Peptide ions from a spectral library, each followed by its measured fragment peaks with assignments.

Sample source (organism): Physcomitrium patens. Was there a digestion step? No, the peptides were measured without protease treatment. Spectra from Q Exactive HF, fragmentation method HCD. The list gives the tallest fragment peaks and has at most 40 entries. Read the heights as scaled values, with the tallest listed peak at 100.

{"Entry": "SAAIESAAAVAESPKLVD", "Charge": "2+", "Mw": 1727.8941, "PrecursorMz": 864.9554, "peakList": [[159.076,23,"b2"],[162.076,22],[168.066,25],[178.200,15],[186.076,18],[204.087,20],[226.155,27,"internal PK"],[230.114,100,"b3"],[315.203,30,"a4"],[343.198,35,"b4"],[359.157,20,"internal ESAA"],[370.173,19],[376.234,17],[454.231,17,"b5-H2O"],[472.241,22,"b5"],[525.341,19],[571.347,66,"y5"],[575.316,34],[612.301,15,"b7-H2O"],[646.354,35],[658.379,47,"y6"],[683.339,19,"b8-H2O"],[701.349,17,"b8"],[717.391,18],[725.421,28],[733.387,32],[754.376,19,"b9-H2O"],[760.384,16],[772.387,31,"b9"],[787.423,24,"y7"],[858.460,69,"y8"],[871.455,19,"b10"],[957.527,51,"y9"],[963.465,17],[1028.566,57,"y10"],[1099.603,60,"y11"],[1154.610,16],[1170.638,28,"y12"],[1257.672,69,"y13"],[1386.715,65,"y14"]]}
Reliability: 99%

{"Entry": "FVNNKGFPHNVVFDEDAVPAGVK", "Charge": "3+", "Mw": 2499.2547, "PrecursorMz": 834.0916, "peakList": [[162.075,24],[165.075,18],[168.065,20],[204.086,38],[219.148,46,"a2"],[247.143,18,"b2"],[355.068,29],[463.201,22],[465.218,23],[471.290,100,"y5"],[554.284,16],[575.312,18],[578.286,94,"b10^2"],[591.309,18],[613.823,23],[627.820,73,"b11^2"],[646.350,18],[660.876,75],[677.352,41,"b12^2"],[797.786,21],[807.412,25,"b7"],[808.403,19,"b14^2"],[815.794,25],[828.413,28,"precursor-NH3^3"],[847.425,24,"y16^2"],[885.461,23,"y9"],[949.466,22,"y18^2"],[965.952,18,"b17^2"],[1000.488,38,"y10"],[1015.486,23,"b18^2"],[1018.921,18],[1027.430,19],[1027.927,39],[1100.452,21],[1109.459,35],[1128.057,31],[1147.554,92,"y11"],[1246.616,53,"y12"],[1345.688,19,"y13"],[1459.727,20,"y14"]]}
Reliability: 99%

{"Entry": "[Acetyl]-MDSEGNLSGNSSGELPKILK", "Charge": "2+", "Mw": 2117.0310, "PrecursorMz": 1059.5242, "peakList": [[178.200,19],[226.155,10,"internal PK"],[260.197,18,"y2"],[289.085,15,"b2"],[339.239,9,"internal LPK"],[358.107,14,"b3-H2O"],[373.281,12,"y3"],[376.117,12,"b3"],[487.150,34,"b4-H2O"],[505.160,23,"b4"],[562.182,18,"b5"],[598.429,70,"y5"],[676.225,18,"b6"],[711.513,20,"y6"],[789.309,62,"b7"],[807.448,18,"y16^2"],[876.341,9,"b8"],[897.579,15,"y8"],[915.485,27,"y18^2"],[964.487,9,"y19-NH3^2"],[972.999,14,"y19^2"],[984.610,19,"y9"],[1042.013,8],[1050.520,21,"precursor-H2O^2"],[1051.015,44,"precursor-NH3^2"],[1066.500,10],[1071.643,25,"y10"],[1104.513,13],[1104.847,10],[1134.438,8,"b11"],[1176.212,10],[1176.545,21],[1176.884,10],[1185.685,14,"y11"],[1242.707,58,"y12"],[1312.717,8,"y13-NH3"],[1329.739,100,"y13"],[1442.825,23,"y14"],[1613.890,21,"y16"],[1858.851,9,"b18"]]}
Reliability: 99%

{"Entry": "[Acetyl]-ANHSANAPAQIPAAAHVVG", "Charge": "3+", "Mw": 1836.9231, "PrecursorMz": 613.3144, "peakList": [[169.097,10,"internal AP"],[178.205,7],[186.123,8],[274.153,10],[297.156,32,"internal PAQ"],[323.687,5],[327.203,10],[354.657,11,"b7^2"],[356.070,5],[357.069,5],[358.068,7],[361.204,27,"y8^2"],[365.156,4,"b3"],[380.673,5],[403.183,16,"b8^2"],[411.235,9,"y4"],[420.236,7],[426.271,8],[438.702,10,"b9^2"],[447.215,4],[448.231,27,"internal PAAAH"],[452.189,6,"b4"],[519.304,7],[523.226,5,"b5"],[533.318,8],[539.355,4],[547.299,43,"internal PAAAHV"],[559.273,6,"b11^2"],[575.315,4],[637.270,21,"b6"],[646.367,23],[691.285,4,"b7-NH3"],[708.307,100,"b7"],[721.400,77,"y8"],[834.485,6,"y9"],[876.396,18,"b9"],[976.458,6,"a10"],[987.428,4,"b10-NH3"],[1004.455,55,"b10"],[1117.539,12,"b11"]]}
Reliability: 99%

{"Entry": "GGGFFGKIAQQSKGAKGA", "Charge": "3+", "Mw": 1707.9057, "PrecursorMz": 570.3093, "peakList": [[147.076,20,"y2"],[177.087,15],[177.102,14],[186.124,13,"internal GK"],[291.145,72,"a4"],[319.140,30,"b4"],[367.216,15],[402.734,16],[403.231,29,"y5"],[438.214,28,"a5"],[464.265,24],[466.209,16,"b5"],[513.288,25,"y15^3"],[529.801,15,"y11^2"],[531.325,17,"y6"],[532.295,50,"y16^3"],[546.630,13],[551.302,31,"y17^3"],[558.630,13],[558.966,17],[564.308,16,"precursor-H2O^3"],[564.637,26,"precursor-NH3^3"],[564.970,31,"precursor-NH3^3 13C"],[606.839,17],[613.848,16,"y13-NH3^2"],[618.357,36,"y7"],[622.360,93,"y13^2"],[646.352,15],[671.359,14],[687.385,18,"y14-NH3^2"],[695.894,99,"y14^2"],[696.395,100,"y14^2 13C"],[746.415,22,"y8"],[764.408,21,"b8"],[769.427,19,"y15^2"],[781.926,25,"b16^2"],[797.938,18,"y16^2"],[804.459,13],[835.448,19,"b9"],[945.509,25,"y10"]]}
Reliability: 99%

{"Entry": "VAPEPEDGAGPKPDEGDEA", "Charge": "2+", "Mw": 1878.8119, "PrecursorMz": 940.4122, "peakList": [[161.081,8],[168.065,3],[171.065,3],[171.113,5,"b2"],[178.198,11],[178.208,3],[186.076,4],[199.108,11,"internal PE-CO"],[201.087,3,"y2-H2O"],[204.087,9],[227.103,33,"internal PE"],[298.140,3,"internal APE"],[342.130,5,"internal PED"],[358.161,3],[397.208,4,"b4"],[427.256,3],[568.225,8,"internal PEPED"],[633.267,3],[696.286,3],[697.790,6],[732.269,10,"y7"],[742.313,48,"y15^2"],[746.316,7],[752.358,5],[810.838,5],[811.338,8],[846.356,9,"y17-H2O^2"],[855.361,100,"y17^2"],[890.880,10,"y18^2"],[891.381,12,"y18^2 13C"],[957.416,5,"y9"],[978.451,5],[1014.438,11,"y10"],[1142.496,17,"y12"],[1190.532,3],[1257.522,6,"y13"],[1265.523,3],[1483.618,44,"y15"],[1612.659,3,"y16"],[1709.712,7,"y17"]]}
Reliability: 99%